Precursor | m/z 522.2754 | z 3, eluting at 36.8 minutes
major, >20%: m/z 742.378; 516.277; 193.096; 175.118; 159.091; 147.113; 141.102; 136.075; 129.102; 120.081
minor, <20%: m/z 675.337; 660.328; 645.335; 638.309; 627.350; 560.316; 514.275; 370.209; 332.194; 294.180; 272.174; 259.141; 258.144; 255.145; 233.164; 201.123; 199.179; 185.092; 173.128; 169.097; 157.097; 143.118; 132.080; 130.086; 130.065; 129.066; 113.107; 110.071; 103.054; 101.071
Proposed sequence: SPK[+57.0215]FQLFGSPSGQK - 50%; or [+57.0215]-SPKFQLFGSPSGQK - 40%
The doubt is over which residue is modified.
From protein: Lactotransferrin (LTF, P02788)
Peaks accounted for (best match): 147.11 = y1 | 332.19 = y3 | 516.28 = y5 | 660.33 = y7 | 185.09 = b2 | 370.21 = b3 | 259.14 = b4^2 | 645.34 = b5 | 129.10 = y1-H2O | 130.09 = y1-NH3 | 258.14 = y2-NH3 | 157.10 = a2 | 101.07 = immonium Q | 120.08 = immonium F

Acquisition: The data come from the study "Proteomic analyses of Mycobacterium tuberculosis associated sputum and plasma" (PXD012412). Species listed for the study: Mycobacterium tuberculosis and Homo sapiens. Proteins digested by filter-aided sample preparation (FASP) with trypsin; shotgun LC-MS/MS on an Ultimate 3000 nano-LC coupled to a Q Exactive mass spectrometer, data-dependent acquisition. The digestion used trypsin. Fragmentation: HCD; instrument: Q Exactive.